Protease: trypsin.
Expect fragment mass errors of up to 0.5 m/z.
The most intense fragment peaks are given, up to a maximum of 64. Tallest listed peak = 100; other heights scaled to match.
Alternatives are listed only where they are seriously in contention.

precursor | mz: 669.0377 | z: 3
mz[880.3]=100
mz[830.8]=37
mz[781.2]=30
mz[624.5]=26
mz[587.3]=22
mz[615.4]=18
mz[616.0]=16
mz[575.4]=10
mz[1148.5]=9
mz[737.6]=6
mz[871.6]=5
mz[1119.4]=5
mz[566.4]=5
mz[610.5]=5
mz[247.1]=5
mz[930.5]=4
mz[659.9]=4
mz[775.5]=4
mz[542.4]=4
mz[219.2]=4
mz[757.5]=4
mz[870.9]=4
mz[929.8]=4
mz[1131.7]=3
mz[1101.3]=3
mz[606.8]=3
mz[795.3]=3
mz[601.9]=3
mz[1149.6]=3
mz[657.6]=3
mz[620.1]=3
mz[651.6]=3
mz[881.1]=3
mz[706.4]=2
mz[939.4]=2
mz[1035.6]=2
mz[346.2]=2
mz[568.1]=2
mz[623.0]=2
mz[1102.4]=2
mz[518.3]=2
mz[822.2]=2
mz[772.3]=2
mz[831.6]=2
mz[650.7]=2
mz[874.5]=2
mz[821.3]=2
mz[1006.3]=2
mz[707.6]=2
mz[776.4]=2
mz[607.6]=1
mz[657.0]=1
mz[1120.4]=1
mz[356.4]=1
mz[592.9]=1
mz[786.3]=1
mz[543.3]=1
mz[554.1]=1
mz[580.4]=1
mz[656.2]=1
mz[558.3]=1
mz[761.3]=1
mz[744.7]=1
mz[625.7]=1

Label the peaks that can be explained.
880.3 = y17(2+), 830.8 = y16(2+), 781.2 = y15(2+), 587.3 = y17(3+), 616.0 = b11(2+), 575.4 = y6, 737.6 = y14(2+), 247.1 = b2, 775.5 = y8, 219.2 = a2, 757.5 = y8-H2O, 606.8 = b11-H2O(2+), 346.2 = b3, 776.4 = y8 13C

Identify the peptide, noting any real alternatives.
FVVVSNDLKEVTVGGAKDK - secure, 99%

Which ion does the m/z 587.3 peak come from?
m/z: 587.3 | Ion: y17(3+) | Description: the last 17 residues (VVSNDLKEVTVGGAKDK), charge 3+

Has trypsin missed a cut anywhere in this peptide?
Cleavage was missed after K9 and K17, for a total of 2.